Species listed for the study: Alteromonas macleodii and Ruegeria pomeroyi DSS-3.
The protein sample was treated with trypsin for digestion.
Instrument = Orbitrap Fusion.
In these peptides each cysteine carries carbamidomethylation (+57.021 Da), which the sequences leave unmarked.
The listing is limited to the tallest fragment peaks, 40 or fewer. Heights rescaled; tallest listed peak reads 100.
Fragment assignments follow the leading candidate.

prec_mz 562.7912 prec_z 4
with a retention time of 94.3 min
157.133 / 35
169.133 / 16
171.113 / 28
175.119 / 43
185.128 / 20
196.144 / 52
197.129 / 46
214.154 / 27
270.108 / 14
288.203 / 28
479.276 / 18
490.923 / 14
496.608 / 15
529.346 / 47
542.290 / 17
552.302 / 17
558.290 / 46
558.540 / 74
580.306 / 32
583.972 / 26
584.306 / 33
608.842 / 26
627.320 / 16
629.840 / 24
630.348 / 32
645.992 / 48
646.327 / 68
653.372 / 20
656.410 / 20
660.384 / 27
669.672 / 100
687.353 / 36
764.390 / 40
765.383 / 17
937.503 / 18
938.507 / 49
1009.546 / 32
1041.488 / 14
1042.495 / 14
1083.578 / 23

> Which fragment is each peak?
ion	m/z
y1 +R	175.12
y2 +L	288.20
y6	660.38
y10^2	552.30
y11^2 +L	608.84
y13^3 +RD	496.61
y15^3 +FD	583.97
y17^3 +GE	645.99
y18^3 +A	669.67
a2	214.15
prec-H2O^4	558.29
prec-NH3^4	558.54
int(IA-CO)	157.13
int(LG)	171.11
int(IA)	185.13
y15^3+i	584.31
y17^3+i	646.33

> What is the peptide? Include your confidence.
QIAGEFDRDLGTERPFAGLR
Match confidence: 99%

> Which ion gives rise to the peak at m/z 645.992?
Ion y17^3 is the peak at m/z 645.992: the last 17 residues (GEFDRDLGTERPFAGLR), charge 3+.